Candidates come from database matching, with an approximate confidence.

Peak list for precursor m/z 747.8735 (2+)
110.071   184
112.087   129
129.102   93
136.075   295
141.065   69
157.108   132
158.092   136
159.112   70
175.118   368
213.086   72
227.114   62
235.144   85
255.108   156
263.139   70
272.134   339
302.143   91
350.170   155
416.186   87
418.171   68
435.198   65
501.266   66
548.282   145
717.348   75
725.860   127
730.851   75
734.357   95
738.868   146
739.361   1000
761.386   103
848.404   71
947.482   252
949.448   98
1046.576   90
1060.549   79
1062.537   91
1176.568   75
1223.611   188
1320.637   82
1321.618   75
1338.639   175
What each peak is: 175.118 is y1; 761.386 is y7; 1060.549 is y9; 1223.611 is y10; 1338.639 is y11; 272.134 is b2; 435.198 is b3; 548.282 is b4; 734.357 is b5; 848.404 is b6; 949.448 is b7; 1062.537 is b8; 1176.568 is b9; 1320.637 is b11; 157.108 is y1-H2O; 158.092 is y1-NH3; 302.143 is y3-NH3; 416.186 is y4-NH3; 1321.618 is y11-NH3; 255.108 is b2-NH3; 418.171 is b3-NH3; 738.868 is p-H2O 2+; 739.361 is p-NH3 2+; 112.087 is imm R-NH3; 136.075 is imm Y
Likeliest peptide: RDYIWNTLNSGR [99%]
PTMs: none | Bonds covered: 10 of 11 | Taxon: Homo sapiens | Neutral mass: 1493.732 Da | Stretches of unproven order: S10-G11

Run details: Sample from Homo sapiens. Sample conditions: run type: fraction series; strain: HCCLM3; material: cells; health: hepatocellular carcinoma; method: Q Exactive, data-dependent LC-MS/MS. Fragmentation technique: HCD.